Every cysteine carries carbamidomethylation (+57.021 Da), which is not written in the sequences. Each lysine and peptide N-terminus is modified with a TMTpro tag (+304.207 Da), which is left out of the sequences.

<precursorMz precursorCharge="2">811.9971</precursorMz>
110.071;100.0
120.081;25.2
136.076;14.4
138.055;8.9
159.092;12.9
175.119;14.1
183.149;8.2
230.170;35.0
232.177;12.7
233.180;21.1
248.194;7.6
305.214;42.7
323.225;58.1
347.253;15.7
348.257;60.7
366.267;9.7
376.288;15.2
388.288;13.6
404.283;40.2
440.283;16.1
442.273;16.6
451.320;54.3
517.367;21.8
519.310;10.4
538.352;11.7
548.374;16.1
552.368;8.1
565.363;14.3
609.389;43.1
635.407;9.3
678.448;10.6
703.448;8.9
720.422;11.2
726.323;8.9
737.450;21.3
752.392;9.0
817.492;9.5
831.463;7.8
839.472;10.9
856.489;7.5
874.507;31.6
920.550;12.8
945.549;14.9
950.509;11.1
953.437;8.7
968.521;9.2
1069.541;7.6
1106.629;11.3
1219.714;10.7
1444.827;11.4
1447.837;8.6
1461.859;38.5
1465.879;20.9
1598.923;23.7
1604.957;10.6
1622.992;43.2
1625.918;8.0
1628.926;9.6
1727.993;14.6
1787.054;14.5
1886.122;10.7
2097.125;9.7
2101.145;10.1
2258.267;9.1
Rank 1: VLWNQLNK
P(correct): 99%
Chemical formula: C63[13C]14H125N15[15N]4O18
Theoretical neutral mass: 1621.9801 Da
Precursor error: -0.3 ppm
Cleavages seen: 7 of 7
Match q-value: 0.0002
Precursor neutral mass: 1621.980 Da
Fragment matches: 159.092 is immonium W, 305.214 is cleaved tag, 376.288 is a1, 404.283 is b1, 451.320 is y1, 517.367 is b2, 565.363 is y2, 678.448 is y3, 703.448 is b3, 817.492 is b4, 920.550 is y5, 945.549 is b5, 1106.629 is y6, 1219.714 is y7, 1622.992 is precursor

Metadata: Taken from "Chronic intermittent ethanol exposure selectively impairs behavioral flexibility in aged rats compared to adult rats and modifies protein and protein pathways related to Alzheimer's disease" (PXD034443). Species of origin: Rattus norvegicus. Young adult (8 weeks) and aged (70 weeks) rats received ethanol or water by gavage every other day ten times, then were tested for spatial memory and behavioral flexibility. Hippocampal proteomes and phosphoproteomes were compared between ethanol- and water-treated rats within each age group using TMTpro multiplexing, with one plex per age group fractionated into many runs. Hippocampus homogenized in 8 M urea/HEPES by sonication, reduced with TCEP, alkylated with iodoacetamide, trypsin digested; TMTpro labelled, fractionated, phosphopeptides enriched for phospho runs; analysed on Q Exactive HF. Experimental condition: material: hippocampus; time: aged (70 weeks old at start); tmt mix: ethanol gavage and water gavage rats; fraction: 23. Digested with trypsin. The data come from Q Exactive HF.